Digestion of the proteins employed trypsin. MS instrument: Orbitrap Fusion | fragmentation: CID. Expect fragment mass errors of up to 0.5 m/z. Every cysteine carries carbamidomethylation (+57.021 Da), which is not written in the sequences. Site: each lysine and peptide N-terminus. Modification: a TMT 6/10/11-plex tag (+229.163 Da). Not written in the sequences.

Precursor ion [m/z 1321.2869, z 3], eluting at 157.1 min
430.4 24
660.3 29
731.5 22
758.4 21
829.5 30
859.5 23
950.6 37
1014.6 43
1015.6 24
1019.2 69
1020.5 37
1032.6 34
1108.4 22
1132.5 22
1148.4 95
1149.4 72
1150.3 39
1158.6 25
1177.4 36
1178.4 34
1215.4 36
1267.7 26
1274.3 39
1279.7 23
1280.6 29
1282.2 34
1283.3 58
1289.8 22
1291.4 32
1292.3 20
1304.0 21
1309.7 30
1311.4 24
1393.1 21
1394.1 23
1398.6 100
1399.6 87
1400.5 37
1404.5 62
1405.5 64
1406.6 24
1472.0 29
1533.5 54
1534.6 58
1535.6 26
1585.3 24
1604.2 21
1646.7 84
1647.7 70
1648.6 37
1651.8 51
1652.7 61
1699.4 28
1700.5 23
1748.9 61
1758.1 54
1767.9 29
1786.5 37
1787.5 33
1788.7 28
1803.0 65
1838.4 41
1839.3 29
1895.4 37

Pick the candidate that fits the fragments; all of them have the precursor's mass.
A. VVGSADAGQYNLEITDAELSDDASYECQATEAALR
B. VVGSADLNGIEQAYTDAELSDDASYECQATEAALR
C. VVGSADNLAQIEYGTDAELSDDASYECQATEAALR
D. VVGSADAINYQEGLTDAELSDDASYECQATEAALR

Choice A (VVGSADAGQYNLEITDAELSDDASYECQATEAALR).

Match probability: 99%
Peak labels:
m/z 430.4: y(8)++ or y(4)
m/z 660.3: y(6)
m/z 758.4: b(6)
m/z 829.5: b(7)
m/z 859.5: y(8)
m/z 950.6: y(17)++
m/z 1014.6: y(18)++ or b(9)
m/z 1019.2: y(9)
m/z 1108.4: y(20)++
m/z 1132.5: b(20)++
m/z 1148.4: y(10)
m/z 1149.4: y(10) isotope
m/z 1158.6: y(21)++
m/z 1177.4: b(10)
m/z 1215.4: y(22)++
m/z 1279.7: y(23)++
m/z 1282.2: b(23)++
m/z 1291.4: b(11)
m/z 1292.3: b(11) isotope
m/z 1311.4: y(11)
m/z 1393.1: y(25)++
m/z 1398.6: y(12)
m/z 1399.6: y(12) isotope
m/z 1404.5: b(12)
m/z 1405.5: b(12) isotope
m/z 1472.0: b(26)++
m/z 1533.5: b(13)
m/z 1534.6: b(13) isotope
m/z 1646.7: b(14)
m/z 1647.7: b(14) isotope
m/z 1651.8: b(29)++
m/z 1699.4: y(15)
m/z 1700.5: y(15) isotope
m/z 1767.9: y(33)++
m/z 1786.5: y(16)
m/z 1787.5: y(16) isotope